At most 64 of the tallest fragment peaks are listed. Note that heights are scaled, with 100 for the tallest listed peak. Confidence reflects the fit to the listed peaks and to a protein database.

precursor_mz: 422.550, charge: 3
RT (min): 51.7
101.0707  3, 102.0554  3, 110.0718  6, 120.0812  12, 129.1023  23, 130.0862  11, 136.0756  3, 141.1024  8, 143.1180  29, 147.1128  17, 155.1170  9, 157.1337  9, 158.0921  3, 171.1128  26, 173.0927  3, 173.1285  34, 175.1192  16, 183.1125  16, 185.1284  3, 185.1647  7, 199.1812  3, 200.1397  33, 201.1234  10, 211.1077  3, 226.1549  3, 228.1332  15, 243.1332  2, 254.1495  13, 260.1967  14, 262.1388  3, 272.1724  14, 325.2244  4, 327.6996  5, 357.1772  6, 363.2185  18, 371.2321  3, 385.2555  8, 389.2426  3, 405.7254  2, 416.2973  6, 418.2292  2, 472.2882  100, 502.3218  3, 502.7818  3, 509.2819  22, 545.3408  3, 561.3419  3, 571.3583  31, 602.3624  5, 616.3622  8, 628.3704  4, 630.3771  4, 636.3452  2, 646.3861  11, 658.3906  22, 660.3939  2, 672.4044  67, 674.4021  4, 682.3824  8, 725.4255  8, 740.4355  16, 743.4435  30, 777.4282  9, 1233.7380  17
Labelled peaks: 175.12 (y1 +R), 416.30 (y3 +LK), 545.34 (y4 +E), 646.39 (y5 +T), 777.43 (y6 +M), 502.78 (y8²⁺ +NL), 158.09 (y1-NH3), 200.14 (y3-NH3²⁺), 102.06 (immonium E)
Possible peptides:
#1 M(+15.99)NNLMTELKR, 0.90
Modified residues: oxidation on M1; Share of listed intensity explained: 11%; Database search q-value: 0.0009; Protein match: Male fertility factor kl5 (kl-5, Q5LJN5); Neutral mass: 1264.628 Da; Order not fixed by the main ion series: M1-N2, N3-L4, L8-K9
Probably mixed in: VATVSLPR, 2+, precursor 421.76. Ions: 171.11 (b2), 272.17 (y2), 385.26 (y3), 472.29 (y4), 571.36 (y5), 672.40 (y6), 743.44 (y7)

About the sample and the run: Origin (species): Drosophila melanogaster. Sample details: strain: w1118; material: sperm from seminal vesicles; time: 7 days old; medium: cornmeal medium. Digestion: trypsin. Spectra from Q Exactive.